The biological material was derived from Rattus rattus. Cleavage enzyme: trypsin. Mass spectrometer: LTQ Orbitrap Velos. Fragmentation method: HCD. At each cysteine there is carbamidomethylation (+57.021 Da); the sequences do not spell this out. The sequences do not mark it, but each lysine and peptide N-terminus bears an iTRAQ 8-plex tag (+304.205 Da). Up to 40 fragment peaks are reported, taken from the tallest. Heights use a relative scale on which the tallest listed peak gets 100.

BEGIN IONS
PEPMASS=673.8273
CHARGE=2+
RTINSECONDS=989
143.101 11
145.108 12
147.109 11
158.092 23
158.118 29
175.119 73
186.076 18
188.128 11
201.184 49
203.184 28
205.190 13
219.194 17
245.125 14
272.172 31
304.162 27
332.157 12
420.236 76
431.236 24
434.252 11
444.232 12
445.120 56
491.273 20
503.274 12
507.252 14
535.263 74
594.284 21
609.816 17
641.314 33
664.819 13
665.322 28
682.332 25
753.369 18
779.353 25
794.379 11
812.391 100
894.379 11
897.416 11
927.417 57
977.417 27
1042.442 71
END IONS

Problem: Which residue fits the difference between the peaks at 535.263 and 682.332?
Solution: Delta = 147.069; match: phenylalanine (F) (residue mass 147.068).

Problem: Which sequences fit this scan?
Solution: N(+0.98)DFASGTSSR [0.99]

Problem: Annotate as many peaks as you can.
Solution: 175.119 y1, 507.252 y5, 594.284 y6, 665.322 y7, 812.391 y8, 927.417 y9, 420.236 b1, 535.263 b2, 682.332 b3, 753.369 b4, 897.416 b6, 158.092 y1-NH3, 245.125 y2-NH3, 332.157 y3-NH3, 794.379 y8-H2O, 664.819 prec-H2O²⁺